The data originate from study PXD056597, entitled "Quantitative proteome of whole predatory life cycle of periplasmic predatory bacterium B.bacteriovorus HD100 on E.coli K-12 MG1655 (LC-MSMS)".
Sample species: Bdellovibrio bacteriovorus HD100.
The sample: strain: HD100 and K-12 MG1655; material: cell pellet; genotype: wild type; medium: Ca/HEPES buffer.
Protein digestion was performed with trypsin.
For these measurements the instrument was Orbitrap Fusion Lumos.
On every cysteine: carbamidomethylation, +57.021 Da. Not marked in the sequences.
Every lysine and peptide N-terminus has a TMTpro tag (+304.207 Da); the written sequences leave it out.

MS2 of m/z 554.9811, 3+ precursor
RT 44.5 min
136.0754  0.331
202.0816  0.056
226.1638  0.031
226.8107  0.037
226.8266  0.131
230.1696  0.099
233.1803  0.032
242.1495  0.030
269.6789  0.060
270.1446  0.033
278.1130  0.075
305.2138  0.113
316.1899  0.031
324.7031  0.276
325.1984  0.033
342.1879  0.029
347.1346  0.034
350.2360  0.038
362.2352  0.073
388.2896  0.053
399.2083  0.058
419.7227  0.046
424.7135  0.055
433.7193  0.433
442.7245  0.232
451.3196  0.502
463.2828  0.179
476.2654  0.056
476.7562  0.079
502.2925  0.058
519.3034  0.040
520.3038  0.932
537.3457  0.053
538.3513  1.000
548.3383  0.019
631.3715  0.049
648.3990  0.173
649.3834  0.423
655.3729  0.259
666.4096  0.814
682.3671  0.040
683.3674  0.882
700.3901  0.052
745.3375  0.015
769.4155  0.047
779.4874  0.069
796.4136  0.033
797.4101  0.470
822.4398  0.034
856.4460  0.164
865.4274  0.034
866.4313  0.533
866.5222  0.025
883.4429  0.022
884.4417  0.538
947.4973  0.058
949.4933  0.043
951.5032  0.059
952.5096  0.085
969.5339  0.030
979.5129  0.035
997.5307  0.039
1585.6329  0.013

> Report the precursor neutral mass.
1661.921 Da, i.e. (m/z − 1.00728) × 3.

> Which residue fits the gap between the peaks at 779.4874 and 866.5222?
gap=87.0348; residue=serine (S); residue mass=87.0320

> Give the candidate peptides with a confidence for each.
GTGYNSIQSK (0.99)

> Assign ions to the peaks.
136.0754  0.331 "imm(Y)"
202.0816  0.056 "NS internal"
226.1638  0.031 "y1^2"
226.8107  0.037 "unassigned"
226.8266  0.131 "unassigned"
230.1696  0.099 "unassigned"
233.1803  0.032 "unassigned"
242.1495  0.030 "IQ internal"
269.6789  0.060 "y2^2"
270.1446  0.033 "unassigned"
278.1130  0.075 "YN internal"
305.2138  0.113 "tag ion"
316.1899  0.031 "unassigned"
324.7031  0.276 "y3-H2O^2"
325.1984  0.033 "y3-NH3^2"
342.1879  0.029 "unassigned"
347.1346  0.034 "unassigned"
350.2360  0.038 "unassigned"
362.2352  0.073 "b1"
388.2896  0.053 "unassigned"
399.2083  0.058 "unassigned"
419.7227  0.046 "unassigned"
424.7135  0.055 "unassigned"
433.7193  0.433 "unassigned"
442.7245  0.232 "unassigned"
451.3196  0.502 "y1"
463.2828  0.179 "b2"
476.2654  0.056 "unassigned"
476.7562  0.079 "unassigned"
502.2925  0.058 "b3-H2O"
519.3034  0.040 "unassigned"
520.3038  0.932 "b3"
537.3457  0.053 "unassigned"
538.3513  1.000 "y2"
548.3383  0.019 "unassigned"
631.3715  0.049 "unassigned"
648.3990  0.173 "y3-H2O"
649.3834  0.423 "y3-NH3"
655.3729  0.259 "a4"
666.4096  0.814 "y3"
682.3671  0.040 "unassigned"
683.3674  0.882 "b4"
700.3901  0.052 "unassigned"
745.3375  0.015 "unassigned"
769.4155  0.047 "a5"
779.4874  0.069 "y4"
796.4136  0.033 "unassigned"
797.4101  0.470 "b5"
822.4398  0.034 "unassigned"
856.4460  0.164 "a6"
865.4274  0.034 "unassigned"
866.4313  0.533 "b6-H2O"
866.5222  0.025 "y5"
883.4429  0.022 "unassigned"
884.4417  0.538 "b6"
947.4973  0.058 "unassigned"
949.4933  0.043 "unassigned"
951.5032  0.059 "unassigned"
952.5096  0.085 "unassigned"
969.5339  0.030 "a7"
979.5129  0.035 "b7-H2O"
997.5307  0.039 "b7"
1585.6329  0.013 "unassigned"